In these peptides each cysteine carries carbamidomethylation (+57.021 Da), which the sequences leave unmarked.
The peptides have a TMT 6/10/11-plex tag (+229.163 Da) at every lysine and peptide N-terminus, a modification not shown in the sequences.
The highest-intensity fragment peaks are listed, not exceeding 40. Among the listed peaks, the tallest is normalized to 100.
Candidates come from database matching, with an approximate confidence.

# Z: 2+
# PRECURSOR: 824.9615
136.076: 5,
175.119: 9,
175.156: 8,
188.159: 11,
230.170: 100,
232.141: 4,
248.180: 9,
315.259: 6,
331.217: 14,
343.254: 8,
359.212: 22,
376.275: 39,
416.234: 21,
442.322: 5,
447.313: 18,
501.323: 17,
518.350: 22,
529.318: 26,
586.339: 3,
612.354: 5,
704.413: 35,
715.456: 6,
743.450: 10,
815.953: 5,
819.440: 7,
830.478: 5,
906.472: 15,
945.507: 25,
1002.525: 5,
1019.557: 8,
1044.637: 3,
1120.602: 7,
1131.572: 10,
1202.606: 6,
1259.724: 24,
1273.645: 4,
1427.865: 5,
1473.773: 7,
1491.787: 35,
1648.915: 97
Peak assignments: 376.275 y1 +K | 704.413 y4 +AEQ | 819.440 y5 +D | 906.472 y6 +S | 1019.557 y7 +L | 1120.602 y8 +T | 359.212 b1 +E | 416.234 b2 +G | 529.318 b3 +L | 743.450 b5 +TL | 830.478 b6 +S | 945.507 b7 +D | 1273.645 b10 +AEQ | 1002.525 y7-NH3 | 612.354 b4-H2O | 331.217 a1 | 501.323 a3 | 715.456 a5 | 815.953 precursor-H2O 2+ | 1648.915 precursor | 230.170 tag ion
First choice: EGLTLSDAEQK - confident
Molecular formula: C65[13C]8H123N15[15N]2O25
Theoretical neutral mass: 1647.9085 Da
Explained intensity: 70%
Cleavages seen: 8 of 10
Precursor neutral mass: 1647.908 Da
Stretches of unproven order: A8-Q10

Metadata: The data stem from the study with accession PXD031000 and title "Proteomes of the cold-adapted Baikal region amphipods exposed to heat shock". Sample details: organism: Eulimnogammarus verrucosus; material: whole body; mixed conditions: heat shock (24.6 °C, 24 h), control 6 °C before and after exposition, pooled reference. Peptides were generated by digestion with trypsin. Instrument = Q Exactive. Note that fragments of known charge are reported as if singly charged.